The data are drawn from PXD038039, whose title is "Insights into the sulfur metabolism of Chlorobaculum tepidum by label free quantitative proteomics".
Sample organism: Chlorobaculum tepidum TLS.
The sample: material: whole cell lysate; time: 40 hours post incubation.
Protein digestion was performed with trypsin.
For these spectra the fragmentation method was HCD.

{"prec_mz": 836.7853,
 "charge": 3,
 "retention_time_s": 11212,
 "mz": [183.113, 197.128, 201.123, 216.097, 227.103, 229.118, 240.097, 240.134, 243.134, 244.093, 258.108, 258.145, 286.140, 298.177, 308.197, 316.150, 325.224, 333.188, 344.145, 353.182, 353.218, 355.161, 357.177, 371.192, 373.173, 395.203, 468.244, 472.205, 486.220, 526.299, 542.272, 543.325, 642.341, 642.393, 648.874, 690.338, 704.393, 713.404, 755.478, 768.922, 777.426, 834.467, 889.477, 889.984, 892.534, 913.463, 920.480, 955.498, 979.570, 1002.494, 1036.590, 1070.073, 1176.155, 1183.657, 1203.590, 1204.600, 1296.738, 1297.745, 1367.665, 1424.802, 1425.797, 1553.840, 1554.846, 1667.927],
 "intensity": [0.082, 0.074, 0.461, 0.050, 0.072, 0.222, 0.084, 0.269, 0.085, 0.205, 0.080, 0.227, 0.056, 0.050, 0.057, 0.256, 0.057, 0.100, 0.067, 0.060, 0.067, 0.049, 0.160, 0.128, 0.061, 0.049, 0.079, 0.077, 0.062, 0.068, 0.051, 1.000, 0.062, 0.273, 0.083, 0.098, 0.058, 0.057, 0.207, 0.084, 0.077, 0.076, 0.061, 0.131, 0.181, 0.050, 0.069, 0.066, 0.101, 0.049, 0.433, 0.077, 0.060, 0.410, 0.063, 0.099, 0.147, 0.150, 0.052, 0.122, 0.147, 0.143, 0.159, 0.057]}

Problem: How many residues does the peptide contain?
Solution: Length: 23 residues.

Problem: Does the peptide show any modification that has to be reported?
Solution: No reportable modification.

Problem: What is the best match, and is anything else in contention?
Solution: GISIDLDQLEQLFGSHIVPISAR, probability 0.99

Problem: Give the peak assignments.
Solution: [(183.11, "IS-18 internal"), (197.13, "VP internal"), (201.12, "IS internal"), (216.10, "DQ-28 internal"), (229.12, "ID internal"), (240.10, "EQ-18 internal"), (240.13, "b3-18"), (243.13, "LE internal"), (244.09, "DQ internal"), (258.11, "EQ internal"), (258.15, "b3"), (298.18, "PIS internal"), (316.15, "SID internal"), (333.19, "y3"), (344.15, "DLD internal"), (353.18, "QLE-18 internal"), (353.22, "b4-18"), (357.18, "LDQ internal"), (371.19, "QLE internal"), (395.20, "GSHI internal"), (468.24, "b5-18"), (472.21, "DLDQ internal"), (486.22, "DQLE internal"), (526.30, "y5-17"), (543.33, "y5"), (642.39, "y6"), (648.87, "y12^2"), (704.39, "y13-17^2"), (755.48, "y7"), (777.43, "y14^2"), (889.48, "y16-17^2"), (892.53, "y8"), (979.57, "y9"), (1036.59, "y10"), (1183.66, "y11"), (1296.74, "y12"), (1297.75, "y12 M+1"), (1424.80, "y13"), (1425.80, "y13 M+1"), (1553.84, "y14"), (1554.85, "y14 M+1")]

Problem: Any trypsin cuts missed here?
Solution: None were missed.

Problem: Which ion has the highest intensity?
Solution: Assignment for m/z 543.325: y5, i.e. the last 5 residues (PISAR), charge 1+.

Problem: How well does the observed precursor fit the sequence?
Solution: The deviation from the calculated m/z of 836.7867 is -1.7 ppm.